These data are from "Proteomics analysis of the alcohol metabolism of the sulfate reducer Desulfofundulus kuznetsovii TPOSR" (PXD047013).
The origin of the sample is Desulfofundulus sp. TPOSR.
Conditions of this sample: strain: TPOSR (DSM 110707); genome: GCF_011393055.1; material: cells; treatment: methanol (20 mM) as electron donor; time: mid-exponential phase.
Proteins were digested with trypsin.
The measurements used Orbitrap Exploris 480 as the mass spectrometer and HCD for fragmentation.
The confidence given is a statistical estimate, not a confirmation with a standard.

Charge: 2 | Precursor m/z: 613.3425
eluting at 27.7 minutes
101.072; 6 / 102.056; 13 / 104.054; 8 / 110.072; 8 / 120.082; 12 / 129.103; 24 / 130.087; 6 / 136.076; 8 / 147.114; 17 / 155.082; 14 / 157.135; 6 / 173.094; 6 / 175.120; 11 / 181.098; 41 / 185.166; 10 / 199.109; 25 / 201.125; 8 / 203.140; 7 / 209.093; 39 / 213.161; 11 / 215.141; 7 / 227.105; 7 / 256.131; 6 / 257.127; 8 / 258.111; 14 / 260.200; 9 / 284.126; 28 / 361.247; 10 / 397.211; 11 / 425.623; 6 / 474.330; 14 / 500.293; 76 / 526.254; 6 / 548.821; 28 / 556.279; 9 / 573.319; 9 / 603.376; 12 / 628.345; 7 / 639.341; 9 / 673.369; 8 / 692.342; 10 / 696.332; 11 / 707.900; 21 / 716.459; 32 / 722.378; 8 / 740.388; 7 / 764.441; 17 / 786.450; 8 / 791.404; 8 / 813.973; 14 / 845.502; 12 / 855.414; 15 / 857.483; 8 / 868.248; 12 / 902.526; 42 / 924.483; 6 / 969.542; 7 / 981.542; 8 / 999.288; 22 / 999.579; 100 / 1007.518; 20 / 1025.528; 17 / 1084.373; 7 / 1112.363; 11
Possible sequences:
- EPPGELELTLK, very strong
Modifications: none; Calculated mass: 1224.6602 Da; Precursor mass error: +8.4 ppm; Explained intensity: 55%; Bond coverage: 10 of 10; Observed mass: 1224.670 Da
Explained peaks: y1+ +K = 147.114; y2+ +L = 260.200; y3+ +T = 361.247; y4+ +L = 474.330; y5+ +E = 603.376; y6+ +L = 716.459; y7+ +E = 845.502; y8+ +G = 902.526; y9+ +P = 999.579; y9++ = 500.293; y10++ +P = 548.821; b2+ +EP = 227.105; y1-H2O+ = 129.103; y1-NH3+ = 130.087; b2-H2O+ = 209.093; a1+ = 102.056; a2+ = 199.109; PG internal = 155.082; LT internal = 215.141; PGE internal = 284.126; PGEL internal = 397.211; PGELE internal = 526.254; PGELEL internal = 639.341